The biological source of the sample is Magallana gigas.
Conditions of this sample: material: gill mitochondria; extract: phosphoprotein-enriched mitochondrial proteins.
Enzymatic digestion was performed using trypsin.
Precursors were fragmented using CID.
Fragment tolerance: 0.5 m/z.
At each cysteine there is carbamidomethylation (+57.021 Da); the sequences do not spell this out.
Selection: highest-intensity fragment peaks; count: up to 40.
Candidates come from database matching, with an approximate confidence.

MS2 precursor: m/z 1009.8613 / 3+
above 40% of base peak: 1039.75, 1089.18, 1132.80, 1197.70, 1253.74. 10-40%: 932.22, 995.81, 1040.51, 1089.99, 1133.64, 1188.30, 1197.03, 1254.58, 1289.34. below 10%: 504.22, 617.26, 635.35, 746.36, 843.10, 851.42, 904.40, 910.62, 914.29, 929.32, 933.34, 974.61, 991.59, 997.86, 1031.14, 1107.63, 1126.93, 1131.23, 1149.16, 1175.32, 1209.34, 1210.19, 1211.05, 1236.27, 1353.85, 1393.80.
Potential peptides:
1) SFSEALESVPLALAENSGFAPIHTLADIK	very likely, 90%
Modifications: none
Calculated mass: 3026.5601 Da
Cleavages seen: 9 of 28
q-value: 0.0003
Measured neutral mass: 3026.562 Da
Stretches of unproven order: S1-F2, P10-P21, I22-K29
What each peak is: 1039.75 -> y20++; 1132.80 -> y22++; 1089.18 -> y21++; 1253.74 -> y24++; 1197.03 -> y23++; 932.22 -> y27+++; 1188.30 -> y23-H2O++; 1289.34 -> y25++; 617.26 -> b6-H2O; 746.36 -> b7-H2O; 635.35 -> b6; 1353.85 -> y26++; 910.62 -> y8; 851.42 -> b8